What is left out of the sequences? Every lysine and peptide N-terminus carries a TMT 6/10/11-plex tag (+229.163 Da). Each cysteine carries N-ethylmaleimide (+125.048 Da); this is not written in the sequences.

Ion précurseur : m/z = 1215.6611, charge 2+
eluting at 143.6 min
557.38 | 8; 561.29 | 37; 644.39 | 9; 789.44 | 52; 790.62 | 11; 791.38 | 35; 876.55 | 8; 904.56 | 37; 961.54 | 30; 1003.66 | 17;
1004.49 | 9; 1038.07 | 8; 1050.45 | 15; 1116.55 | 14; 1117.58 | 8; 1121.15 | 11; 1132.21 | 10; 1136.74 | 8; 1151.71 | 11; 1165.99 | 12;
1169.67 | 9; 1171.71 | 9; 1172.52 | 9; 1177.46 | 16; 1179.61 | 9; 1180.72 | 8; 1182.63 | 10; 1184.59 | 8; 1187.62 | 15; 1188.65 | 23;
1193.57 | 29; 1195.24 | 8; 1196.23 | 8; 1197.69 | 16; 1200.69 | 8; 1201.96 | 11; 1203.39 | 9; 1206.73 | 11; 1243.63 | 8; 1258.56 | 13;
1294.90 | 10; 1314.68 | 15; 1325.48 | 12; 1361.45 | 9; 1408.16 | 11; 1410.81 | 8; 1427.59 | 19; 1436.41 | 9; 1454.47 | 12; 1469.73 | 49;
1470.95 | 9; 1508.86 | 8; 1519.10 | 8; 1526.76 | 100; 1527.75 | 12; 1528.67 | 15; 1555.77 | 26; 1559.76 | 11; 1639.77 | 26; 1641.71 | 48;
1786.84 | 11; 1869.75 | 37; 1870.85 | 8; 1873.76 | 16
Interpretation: TPESFLGPNAALVDLDSLVSR
Probability: 0.99
Calculated mass: 2429.3005 Da
Matched intensity: 65%
Bonds covered: 12 of 20
From protein: Epsin-1 (Epn1, Q80VP1)
Location: 469-489
Species: Mus musculus
Precursor neutral mass: 2429.308 Da
Stretches of unproven order: P2-E3, P8-N9, V13-D14, L15-D16, S17-R21
Ion assignments: b3 557.38, y5 561.29, b4 644.39, y7 789.44, y7 iso1 790.62, b5 791.38, a6 876.55, y8 or b6 904.56, b7 961.54, y9 1003.66, y9 iso1 1004.49, y20^2 1050.45, y10 1116.55, y10 iso1 1117.58, y11-H2O 1169.67, b9 1172.52, y11 1187.62, p-H2O^2 1206.73, b10 1243.63, y12 1258.56, b11 1314.68, b12-NH3 1410.81, b12 1427.59, y14 1469.73, y15 1526.76, y15 iso1 1527.75, y16 1639.77, b14 1641.71, y17 1786.84, b16 1869.75, b16 iso1 1870.85, y18 1873.76

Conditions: Sample from Mus musculus. Digest: trypsin. Instrument: LTQ Orbitrap Velos; fragmentation: CID. MS2 resolution: low (0.5 m/z tolerance).